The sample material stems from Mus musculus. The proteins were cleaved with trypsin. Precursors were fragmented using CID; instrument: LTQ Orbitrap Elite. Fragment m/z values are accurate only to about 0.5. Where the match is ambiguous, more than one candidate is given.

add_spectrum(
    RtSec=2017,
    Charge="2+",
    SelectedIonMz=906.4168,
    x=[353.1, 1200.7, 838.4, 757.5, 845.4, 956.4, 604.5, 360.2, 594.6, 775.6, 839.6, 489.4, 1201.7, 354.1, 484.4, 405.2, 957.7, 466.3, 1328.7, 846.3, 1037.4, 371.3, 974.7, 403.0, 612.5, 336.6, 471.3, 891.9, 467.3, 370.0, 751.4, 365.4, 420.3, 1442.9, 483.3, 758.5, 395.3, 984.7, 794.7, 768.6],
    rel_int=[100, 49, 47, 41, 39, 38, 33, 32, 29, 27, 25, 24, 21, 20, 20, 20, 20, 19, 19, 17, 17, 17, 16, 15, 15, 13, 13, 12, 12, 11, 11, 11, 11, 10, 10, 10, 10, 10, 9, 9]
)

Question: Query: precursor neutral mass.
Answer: The value is 1810.819 Da, the product of (m/z − 1.00728) and 2.

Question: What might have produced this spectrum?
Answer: ELQLQYQASM[Oxidation]DEQGR
How sure: confident

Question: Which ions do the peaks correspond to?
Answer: [(360.2, "y3"), (371.3, "b3"), (471.3, "y4-H2O"), (484.4, "b4"), (489.4, "y4"), (594.6, "b5-H2O"), (604.5, "y5"), (612.5, "b5"), (751.4, "y6"), (757.5, "b6-H2O"), (775.6, "b6"), (838.4, "y7"), (839.6, "y7 iso1"), (974.7, "b8"), (1200.7, "y10"), (1201.7, "y10 iso1"), (1328.7, "y11")]

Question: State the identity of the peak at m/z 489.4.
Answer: It is y4 at m/z 489.4: the last 4 residues (EQGR), charge 1+.

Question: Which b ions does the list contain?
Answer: b3, b4, b5, b6 and b8.